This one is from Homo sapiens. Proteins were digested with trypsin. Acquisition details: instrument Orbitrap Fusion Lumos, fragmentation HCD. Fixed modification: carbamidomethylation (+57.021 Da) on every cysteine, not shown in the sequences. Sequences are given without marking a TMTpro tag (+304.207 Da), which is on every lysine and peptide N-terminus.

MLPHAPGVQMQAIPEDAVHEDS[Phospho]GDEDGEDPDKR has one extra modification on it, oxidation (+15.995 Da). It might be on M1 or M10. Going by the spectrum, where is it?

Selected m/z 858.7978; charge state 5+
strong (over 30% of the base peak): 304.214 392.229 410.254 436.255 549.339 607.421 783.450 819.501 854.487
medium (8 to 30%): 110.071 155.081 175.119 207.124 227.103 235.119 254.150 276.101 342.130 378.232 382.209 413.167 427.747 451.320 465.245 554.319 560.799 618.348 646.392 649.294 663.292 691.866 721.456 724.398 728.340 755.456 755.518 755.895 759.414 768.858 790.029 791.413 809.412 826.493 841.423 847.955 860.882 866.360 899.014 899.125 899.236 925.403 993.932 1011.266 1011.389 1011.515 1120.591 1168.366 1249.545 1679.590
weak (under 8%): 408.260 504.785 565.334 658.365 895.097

With the modification at M10, the peptide reads MLPHAPGVQM[Oxidation]QAIPEDAVHEDS[Phospho]GDEDGEDPDKR. The signal assigned to b4(2+) at 392.229, b2 at 549.339 and b4 at 783.450 is compatible with M10 and not with M1.

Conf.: secure
What each peak is:
immonium H	110.071
int(PG)	155.081
y1	175.119
int(PH-CO)	207.124
int(PE)	227.103
int(PH)	235.119
int(PGV)	254.150
int(QM[Oxidation])	276.101
y2(2+)	304.214
int(PED)	342.130
int(PGVQ)	382.209
b4(2+)	392.229
a1	408.260
y4(2+)	410.254
int(PEDA)	413.167
b5(2+)	427.747
b1	436.255
b7(2+)	504.785
b2	549.339
b8(2+)	554.319
y7(2+)	560.799
y2	607.421
b9(2+)	618.348
b3	646.392
int(PEDAVH)	649.294
b10(2+)	691.866
a4	755.456
b11(2+)	755.895
y11(2+)	768.858
b4	783.450
b12(2+)	791.413
y4	819.501
a5	826.493
b13(2+)	847.955
b5	854.487
y13-H3PO4(2+)	860.882
y14-H3PO4(2+)	925.403
y15-H3PO4(2+)	993.932
y7	1120.591
y20-H3PO4(2+)	1249.545